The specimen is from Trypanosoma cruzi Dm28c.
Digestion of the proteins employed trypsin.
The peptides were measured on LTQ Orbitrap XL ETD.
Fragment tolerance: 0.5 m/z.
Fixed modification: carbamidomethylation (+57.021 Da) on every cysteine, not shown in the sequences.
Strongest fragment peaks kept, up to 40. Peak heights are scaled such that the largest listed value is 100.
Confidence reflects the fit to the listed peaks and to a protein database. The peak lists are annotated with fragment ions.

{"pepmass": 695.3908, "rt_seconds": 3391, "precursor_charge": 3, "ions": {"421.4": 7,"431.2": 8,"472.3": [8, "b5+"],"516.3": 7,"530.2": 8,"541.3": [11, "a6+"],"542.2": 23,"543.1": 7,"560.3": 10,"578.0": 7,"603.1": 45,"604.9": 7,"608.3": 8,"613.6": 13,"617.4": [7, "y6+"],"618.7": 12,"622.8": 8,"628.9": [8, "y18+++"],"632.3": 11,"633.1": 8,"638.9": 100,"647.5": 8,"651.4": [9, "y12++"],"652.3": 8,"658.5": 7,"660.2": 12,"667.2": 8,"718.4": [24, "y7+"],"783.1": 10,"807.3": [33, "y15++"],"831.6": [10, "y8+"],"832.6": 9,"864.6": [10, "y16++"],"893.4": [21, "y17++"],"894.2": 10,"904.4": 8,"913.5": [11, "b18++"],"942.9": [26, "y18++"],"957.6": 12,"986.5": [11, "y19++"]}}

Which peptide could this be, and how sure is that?
LSVGDPTLDKNLLTSAAQIK
Confidence: almost certain, 99%

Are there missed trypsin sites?
1, namely after K10.

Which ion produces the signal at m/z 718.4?
Assignment for m/z 718.4: y7+, i.e. the last 7 residues (TSAAQIK), charge 1+.

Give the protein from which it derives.
Tyrosine aminotransferase (P33447), residues 38 to 57 (not unique: other genes encoding it, 25).